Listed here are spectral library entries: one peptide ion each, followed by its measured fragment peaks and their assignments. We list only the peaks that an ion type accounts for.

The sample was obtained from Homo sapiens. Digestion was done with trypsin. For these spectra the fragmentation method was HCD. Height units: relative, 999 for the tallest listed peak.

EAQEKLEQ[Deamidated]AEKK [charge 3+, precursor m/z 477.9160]
101.07  383 = Imm-Q
102.05  834 = a1
129.10  889 = y1-H2O
130.09  64 = y1-NH3
147.11  235 = y1
173.09  562 = a2
183.08  460 = b2-H2O
200.10  175 = internal AQ
201.09  201 = b2
238.15  66 = y4++
275.21  392 = y2
293.66  175 = y5-H2O++
311.13  391 = b3-H2O
329.15  96 = b3
358.19  96 = y6-H2O++
386.24  91 = y3-H2O
404.25  103 = y3
440.18  165 = b4-H2O
471.91  326 = precursor-H2O+++
475.29  381 = y4
487.78  188 = y8++
543.29  310 = y9-H2O++
543.80  125 = y9-NH3++
552.30  425 = y9++
568.27  121 = b5-H2O
586.32  129 = y5-H2O
604.33  418 = y5
607.32  504 = y10-H2O++
607.82  999 = y10-NH3++
616.34  274 = y10++
651.85  349 = y11++
681.37  160 = b6-H2O
715.37  103 = y6-H2O
733.38  268 = y6
846.46  324 = y7
Confidence: 0.99

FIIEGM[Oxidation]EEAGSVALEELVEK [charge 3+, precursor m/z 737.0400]
120.08  220 = Imm-F
129.10  39 = y1-H2O
147.11  78 = y1
157.14  70 = internal AL-CO
171.12  38 = internal VA
185.13  52 = internal AL
215.14  49 = internal IE-CO
233.17  515 = a2
243.14  180 = internal IE
258.15  96 = y2-H2O
259.09  82 = internal EE
261.16  371 = b2
276.16  211 = y2
314.17  43 = internal ALE
316.10  76 = internal EGM[Oxidation]-H2O
330.13  46 = internal EEA
334.11  69 = internal EGM[Oxidation]
372.18  178 = internal LEE
374.25  50 = b3
375.23  165 = y3
430.25  64 = y7++
443.22  68 = internal ALEE
463.15  72 = internal EGM[Oxidation]E
488.31  151 = y4
503.29  63 = b4
617.35  195 = y5
746.40  633 = y6
836.39  160 = b7
859.48  630 = y7
930.52  999 = y8
965.44  81 = b8
966.45  87 = b8 iso1
1029.60  94 = y9
1036.46  70 = b9
1162.52  290 = b11-H2O
1173.64  165 = y11
Confidence: 0.99

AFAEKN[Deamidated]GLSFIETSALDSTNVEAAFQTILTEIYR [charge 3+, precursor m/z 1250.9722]
120.08  895 = Imm-F
136.08  116 = Imm-Y
175.12  420 = y1
187.15  113 = internal TI-CO
201.09  140 = internal AE
201.12  134 = internal LS
215.14  153 = internal TI
219.11  115 = b2
243.13  156 = internal IE
272.13  93 = internal EAA
290.15  139 = b3
338.18  471 = y2
451.27  543 = y3
580.31  640 = y4
662.32  127 = b6
681.36  919 = y5
794.44  999 = y6
907.52  426 = y7
919.45  128 = b9
1008.58  679 = y8
1136.64  657 = y9
1179.58  165 = b11
1283.69  739 = y10
1425.75  196 = y12
1554.81  504 = y13
3332.75  154 = y30
Confidence: 0.99

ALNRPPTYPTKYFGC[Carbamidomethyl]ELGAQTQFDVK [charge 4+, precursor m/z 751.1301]
101.07  278 = Imm-Q
102.06  217 = Imm-E
120.08  553 = Imm-F
129.10  999 = y1-H2O
130.09  285 = y1-NH3
133.04  389 = Imm-C(cam)
136.08  596 = Imm-Y
147.11  498 = y1
157.13  473 = a2
171.11  253 = internal LG
185.13  157 = b2
199.11  194 = internal PT
230.11  243 = internal QT
242.15  194 = internal LGA
246.18  548 = y2
361.21  152 = y3
455.28  628 = b4
508.28  289 = y4
636.34  175 = y5
732.42  185 = b7-H2O
737.39  642 = y6
848.42  266 = y7-NH3
865.45  401 = y7
885.50  269 = a8
913.49  703 = b8
936.49  267 = y8
948.46  388 = b16++
993.50  789 = y9
Confidence: 0.99

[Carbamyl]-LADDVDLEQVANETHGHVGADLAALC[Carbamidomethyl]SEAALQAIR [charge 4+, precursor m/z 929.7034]
157.10  403 = b1
175.12  290 = y1
185.13  100 = internal LA
228.13  216 = b2
288.20  218 = y2
300.16  101 = internal ADL
302.10  191 = internal ADD
359.24  270 = y3
458.19  312 = b4
487.30  506 = y4
557.25  142 = b5
600.38  679 = y5
671.42  844 = y6
672.28  98 = b6
742.46  999 = y7
871.51  436 = y8
958.53  927 = y9
1118.56  738 = y10
1207.57  182 = b23++
1231.65  171 = y11
1234.58  142 = b24-NH3++
1243.09  349 = b24++
1299.63  142 = b25++
1302.67  117 = y12
Confidence: 0.99